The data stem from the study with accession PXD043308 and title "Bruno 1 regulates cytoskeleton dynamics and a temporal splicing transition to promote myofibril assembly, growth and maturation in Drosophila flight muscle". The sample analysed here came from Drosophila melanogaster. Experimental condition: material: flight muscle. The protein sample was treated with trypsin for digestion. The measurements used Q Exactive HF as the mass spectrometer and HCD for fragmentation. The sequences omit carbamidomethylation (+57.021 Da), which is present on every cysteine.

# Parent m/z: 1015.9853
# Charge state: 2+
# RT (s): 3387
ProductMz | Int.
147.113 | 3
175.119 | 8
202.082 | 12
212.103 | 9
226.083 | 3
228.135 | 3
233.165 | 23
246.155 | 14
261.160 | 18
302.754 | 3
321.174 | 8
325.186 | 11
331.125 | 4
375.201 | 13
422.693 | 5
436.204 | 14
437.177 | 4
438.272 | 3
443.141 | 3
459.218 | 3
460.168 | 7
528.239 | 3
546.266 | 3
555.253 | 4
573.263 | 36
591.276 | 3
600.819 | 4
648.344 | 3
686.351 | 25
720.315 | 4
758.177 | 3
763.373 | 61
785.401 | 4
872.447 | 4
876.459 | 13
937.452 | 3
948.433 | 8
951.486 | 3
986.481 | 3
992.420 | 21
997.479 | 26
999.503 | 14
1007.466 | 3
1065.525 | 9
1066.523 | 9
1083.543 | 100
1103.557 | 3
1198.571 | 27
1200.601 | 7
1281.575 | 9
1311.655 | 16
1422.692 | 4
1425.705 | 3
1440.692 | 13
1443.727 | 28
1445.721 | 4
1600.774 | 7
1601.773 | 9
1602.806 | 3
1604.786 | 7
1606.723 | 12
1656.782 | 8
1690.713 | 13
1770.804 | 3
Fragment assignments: 1083.543 y10; 573.263 y5; 1198.571 y11; 686.351 y6; 233.165 a2; 261.160 b2; 1311.655 y12; 436.204 y4; 1440.692 y13; 375.201 b3; 202.082 NS internal; 212.103 PN internal; 1066.523 y10-NH3; 1065.525 y10-H2O; 1656.782 y15; 321.174 y3; 948.433 b8; 460.168 NSEE internal; 555.253 y5-H2O; 872.447 y8; 720.315 b6; 1422.692 y13-H2O; 785.401 y7; 331.125 NSE internal; 1770.804 y16; 648.344 PNSVLH internal; 986.481 y9; 591.276 b5; 147.113 y1; 228.135 LN internal; 1007.466 precursor-NH3++
Peptide: FLNSEELDPNSVLHDSSK - 99%
Modified residues: none
Theoretical neutral mass: 2029.9593 Da
Matched intensity: 56%
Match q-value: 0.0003
Taxon: Drosophila melanogaster
Residues whose order the peaks leave open: F1-L2, S4-E5